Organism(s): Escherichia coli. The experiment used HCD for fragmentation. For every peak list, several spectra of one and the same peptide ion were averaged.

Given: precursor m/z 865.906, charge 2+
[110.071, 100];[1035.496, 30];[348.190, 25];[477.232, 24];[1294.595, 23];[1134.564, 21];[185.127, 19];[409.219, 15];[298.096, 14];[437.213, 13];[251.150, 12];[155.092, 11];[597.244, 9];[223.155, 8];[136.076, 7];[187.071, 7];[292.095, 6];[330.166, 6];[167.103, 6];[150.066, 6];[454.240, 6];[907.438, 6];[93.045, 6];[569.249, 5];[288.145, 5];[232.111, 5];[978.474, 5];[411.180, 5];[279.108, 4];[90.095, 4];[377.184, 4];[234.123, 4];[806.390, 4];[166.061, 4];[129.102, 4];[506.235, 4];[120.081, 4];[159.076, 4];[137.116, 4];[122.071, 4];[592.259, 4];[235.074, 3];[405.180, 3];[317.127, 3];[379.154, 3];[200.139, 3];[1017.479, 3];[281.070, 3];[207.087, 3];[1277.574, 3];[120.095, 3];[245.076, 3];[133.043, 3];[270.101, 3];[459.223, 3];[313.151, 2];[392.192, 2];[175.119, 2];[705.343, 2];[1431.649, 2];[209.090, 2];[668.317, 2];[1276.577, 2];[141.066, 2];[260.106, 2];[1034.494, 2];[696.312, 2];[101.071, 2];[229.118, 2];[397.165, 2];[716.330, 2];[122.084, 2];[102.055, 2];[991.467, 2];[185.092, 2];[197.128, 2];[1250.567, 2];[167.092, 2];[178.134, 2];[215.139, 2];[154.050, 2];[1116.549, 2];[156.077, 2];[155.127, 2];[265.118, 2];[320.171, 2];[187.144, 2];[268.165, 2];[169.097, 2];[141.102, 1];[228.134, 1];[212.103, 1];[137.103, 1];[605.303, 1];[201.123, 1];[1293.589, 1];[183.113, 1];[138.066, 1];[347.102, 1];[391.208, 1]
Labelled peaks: imm(E) at 102.06, imm(H) at 110.07, imm(C(cam)) at 133.04, imm(Y) at 136.08, a2 at 159.08, y1 at 185.13, b2 at 187.07, internal TL-CO at 187.14, internal TL-H2O at 197.13, internal LD-CO at 201.12, internal TL at 215.14, internal LH-CO at 223.16, internal VGA at 228.13, internal LD at 229.12, internal C(+57.02)V-CO at 232.11, internal DE at 245.08, internal LH at 251.15, internal C(+57.02)V at 260.11, internal HC(+57.02)-CO at 270.10, internal HC(+57.02) at 298.10, internal C(+57.02)VG at 317.13, internal TLD at 330.17, y2 at 348.19, internal HC(+57.02)V at 397.17, a4 at 409.22, internal LHC(+57.02) at 411.18, b4 at 437.21, y3-H2O at 459.22, y3 at 477.23, a5 at 569.25, y4 at 592.26, b5 at 597.24, a6 at 668.32, b6 at 696.31, y5 at 705.34, y12++ at 716.33, y6 at 806.39, y7 at 907.44, y8 at 978.47, y9-H2O at 1017.48, y9 at 1035.50, y10-H2O at 1116.55, y10 at 1134.56, y11-H2O at 1276.58, y11-NH3 at 1277.57, y11 at 1294.60, y12 at 1431.65
Interpretation: GELHC(+57.02)VGATTLDEYR(+10.01) (0.99)
Molecular formula: C66[13C]6H113N17[15N]4O26S | Calculated mass: 1729.7969 Da | Species: Escherichia coli